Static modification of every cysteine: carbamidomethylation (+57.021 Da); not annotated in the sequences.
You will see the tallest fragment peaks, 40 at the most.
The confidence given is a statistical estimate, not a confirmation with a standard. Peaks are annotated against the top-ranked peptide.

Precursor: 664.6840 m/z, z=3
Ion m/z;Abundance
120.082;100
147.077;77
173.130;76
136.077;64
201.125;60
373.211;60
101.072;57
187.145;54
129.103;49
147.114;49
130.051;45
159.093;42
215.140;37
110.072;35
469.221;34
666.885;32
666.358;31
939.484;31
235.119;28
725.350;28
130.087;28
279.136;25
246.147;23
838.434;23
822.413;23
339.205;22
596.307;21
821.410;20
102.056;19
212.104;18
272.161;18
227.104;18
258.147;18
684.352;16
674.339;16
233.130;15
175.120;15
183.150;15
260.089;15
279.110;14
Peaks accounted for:
147.114	y1+
596.307	y5+
725.350	y6+
838.434	y7+
939.484	y8+
201.125	b2+
272.161	b3+
129.103	y1-H2O+
130.087	y1-NH3+
258.147	y2-NH3+
821.410	y7-NH3+
173.130	a2+
339.205	internal PLQ
101.072	immonium Q
102.056	immonium E
120.082	immonium F
Suggested sequence: TVAPLQESNITLESSFQK 0.90
Mods: none
Formula: C87H142N22O31
Bond coverage: 7 of 17
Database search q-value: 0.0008
Observed mass: 1991.030 Da
Order taken from the database: T1-V2, P4-I10, S14-Q17

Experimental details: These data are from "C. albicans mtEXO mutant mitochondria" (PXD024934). organism=Candida albicans. Sample details: material: isolated mitochondria; extract: FASP trypsin digest. Cleaved with trypsin. Spectra from LTQ Orbitrap Elite, fragmentation method HCD.